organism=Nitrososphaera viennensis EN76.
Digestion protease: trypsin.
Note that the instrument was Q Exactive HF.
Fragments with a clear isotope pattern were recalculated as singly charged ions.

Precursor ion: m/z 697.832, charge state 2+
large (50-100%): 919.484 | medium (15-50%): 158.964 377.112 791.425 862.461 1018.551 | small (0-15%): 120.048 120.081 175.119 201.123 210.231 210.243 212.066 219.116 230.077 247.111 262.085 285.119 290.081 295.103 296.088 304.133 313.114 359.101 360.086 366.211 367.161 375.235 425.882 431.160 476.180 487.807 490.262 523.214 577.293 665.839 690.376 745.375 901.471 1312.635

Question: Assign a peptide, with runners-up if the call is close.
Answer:
#1 DNM(ox)VGATLSDSLR, 99%

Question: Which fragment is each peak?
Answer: 175.119 is y1, 375.235 is y3, 490.262 is y4, 577.293 is y5, 690.376 is y6, 791.425 is y7, 862.461 is y8, 919.484 is y9, 1018.551 is y10, 230.077 is b2, 377.112 is b3, 476.180 is b4, 901.471 is y9-H2O, 212.066 is b2-H2O, 313.114 is b3-CH4SO, 359.101 is b3-H2O, 360.086 is b3-NH3, 201.123 is internal LS, 219.116 is internal M(ox)V-CO, 247.111 is internal M(ox)V, 262.085 is internal NM(ox), 304.133 is internal M(ox)VG

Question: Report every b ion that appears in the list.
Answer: b2, b3 and b4.

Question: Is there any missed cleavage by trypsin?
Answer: There are none.

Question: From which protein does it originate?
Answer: Large ribosomal subunit protein uL24 (rpl24p, A0A060HGH2), residues 16 to 28.

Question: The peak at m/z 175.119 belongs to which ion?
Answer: The peak at m/z 175.119 is assigned to y1, which represents the last residue (R), charge 1+.